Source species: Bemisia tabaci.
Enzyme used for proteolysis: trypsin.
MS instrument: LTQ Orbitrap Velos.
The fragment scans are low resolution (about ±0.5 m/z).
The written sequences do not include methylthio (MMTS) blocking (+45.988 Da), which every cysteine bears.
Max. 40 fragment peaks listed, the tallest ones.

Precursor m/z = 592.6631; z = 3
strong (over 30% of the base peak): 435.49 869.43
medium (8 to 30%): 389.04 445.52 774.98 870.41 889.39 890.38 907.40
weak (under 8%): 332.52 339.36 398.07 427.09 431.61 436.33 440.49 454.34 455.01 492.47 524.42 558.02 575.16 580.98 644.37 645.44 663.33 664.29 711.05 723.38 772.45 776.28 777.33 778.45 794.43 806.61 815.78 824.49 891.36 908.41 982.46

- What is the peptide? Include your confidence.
  QVQSTHLIPQGAQIQK, probability 99%

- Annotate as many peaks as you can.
  435.49 = y8++; 445.52 = y12+++ or b8-H2O++; 454.34 = b8++; 644.37 = y6; 645.44 = y6 isotope; 711.05 = y13++; 774.98 = y14++; 777.33 = b7-NH3; 778.45 = b7-NH3 isotope; 794.43 = b7; 869.43 = y8; 870.41 = y8 isotope; 889.39 = b8-H2O; 890.38 = b8-NH3; 891.36 = b8-NH3 isotope; 907.40 = b8; 908.41 = b8 isotope

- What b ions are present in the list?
  b7 and b8.

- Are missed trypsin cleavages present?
  None present.

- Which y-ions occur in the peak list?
  y6, y8, y13 and y14.